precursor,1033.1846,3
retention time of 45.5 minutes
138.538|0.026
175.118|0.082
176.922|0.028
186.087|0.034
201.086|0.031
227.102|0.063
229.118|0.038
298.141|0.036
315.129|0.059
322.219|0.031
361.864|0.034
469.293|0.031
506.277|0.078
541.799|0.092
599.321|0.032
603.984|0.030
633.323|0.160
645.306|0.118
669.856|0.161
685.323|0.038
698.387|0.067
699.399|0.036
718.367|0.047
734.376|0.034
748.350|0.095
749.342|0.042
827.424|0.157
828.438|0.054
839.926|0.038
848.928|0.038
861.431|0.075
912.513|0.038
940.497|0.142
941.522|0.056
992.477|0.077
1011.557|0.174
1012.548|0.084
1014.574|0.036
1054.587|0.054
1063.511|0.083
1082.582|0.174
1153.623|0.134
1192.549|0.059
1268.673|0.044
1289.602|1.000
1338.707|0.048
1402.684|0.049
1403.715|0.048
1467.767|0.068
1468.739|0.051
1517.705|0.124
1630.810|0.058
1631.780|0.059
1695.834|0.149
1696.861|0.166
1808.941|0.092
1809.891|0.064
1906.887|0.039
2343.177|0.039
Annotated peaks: y1 (175.118), y5 (633.323), y6 (748.350), y7 (861.431), y8 (992.477), y9 (1063.511), y10 (1192.549), y11 (1289.602), y11(2+) (645.306), y12 (1402.684), y13 (1517.705), y14 (1630.810), b5 (599.321), b6 (698.387), b7 (827.424), b8 (940.497), b9 (1011.557), b9(2+) (506.277), b10 (1082.582), b10(2+) (541.799), b11 (1153.623), b13 (1338.707), b13(2+) (669.856), b14 (1467.767), b14(2+) (734.376), b16 (1695.834), b17 (1808.941), b16-NH3(2+) (839.926), a8 (912.513), a10 (1054.587), internal-AN (186.087), internal-AE (201.086), internal-PE (227.102), internal-EV (229.118), internal-PEA (298.141), internal-NAE (315.129)
Proposed peptide: VRDEVVELAAANAEIDIPEAMIDTELDR
Confidence: firm, 99%
Elemental formula: C131H217N35O49S | Mass error: +1.1 ppm | Matched intensity: 78% | Precursor neutral mass: 3096.532 Da

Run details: The proteins were cleaved with trypsin. These are HCD spectra acquired on Q Exactive HF.